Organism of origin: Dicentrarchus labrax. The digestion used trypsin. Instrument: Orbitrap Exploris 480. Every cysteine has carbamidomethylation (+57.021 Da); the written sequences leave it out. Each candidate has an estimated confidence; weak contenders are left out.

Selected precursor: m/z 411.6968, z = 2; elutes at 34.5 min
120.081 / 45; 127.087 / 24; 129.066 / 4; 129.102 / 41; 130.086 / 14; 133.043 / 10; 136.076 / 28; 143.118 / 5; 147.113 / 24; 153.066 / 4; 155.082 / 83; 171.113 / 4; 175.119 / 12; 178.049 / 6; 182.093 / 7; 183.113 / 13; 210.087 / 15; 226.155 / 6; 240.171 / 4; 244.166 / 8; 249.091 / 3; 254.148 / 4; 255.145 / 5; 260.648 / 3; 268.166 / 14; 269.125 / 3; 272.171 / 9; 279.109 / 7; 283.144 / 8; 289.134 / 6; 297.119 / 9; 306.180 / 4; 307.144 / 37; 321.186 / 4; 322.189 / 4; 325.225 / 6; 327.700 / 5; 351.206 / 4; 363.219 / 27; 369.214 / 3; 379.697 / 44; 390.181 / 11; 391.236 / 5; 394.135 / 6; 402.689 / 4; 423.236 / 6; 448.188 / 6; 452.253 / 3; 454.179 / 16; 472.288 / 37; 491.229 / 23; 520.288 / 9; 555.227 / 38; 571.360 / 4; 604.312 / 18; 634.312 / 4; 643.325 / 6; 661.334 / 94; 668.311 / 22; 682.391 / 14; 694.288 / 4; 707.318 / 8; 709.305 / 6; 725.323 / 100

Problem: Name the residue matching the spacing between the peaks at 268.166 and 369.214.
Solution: The spacing comes out at 101.048. That corresponds to threonine (T), residue mass 101.048.

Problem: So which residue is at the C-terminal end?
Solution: Lysine (K)

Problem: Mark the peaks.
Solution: a2 (127.09) | y1-H2O (129.10) | y1-NH3 (130.09) | imm C(cam) (133.04) | y1 (147.11) | b2 (155.08) | a3 (240.17) | b3 (268.17) | y2-H2O (289.13) | y2 (307.14) | b4-H2O (351.21) | b4 (369.21) | precursor-CH4SO^2+ (379.70) | y3-CH4SO (390.18) | precursor-H2O^2+ (402.69) | b5-CH4SO (452.25) | y3 (454.18) | y4-CH4SO (491.23) | y4 (555.23) | y5-CH4SO (604.31) | y6-CH4SO (661.33) | y5 (668.31) | y6-H2O (707.32)

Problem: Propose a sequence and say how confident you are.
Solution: PGLTM[+15.9949]CK 99%

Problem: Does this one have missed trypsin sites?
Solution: Missed cleavages: none.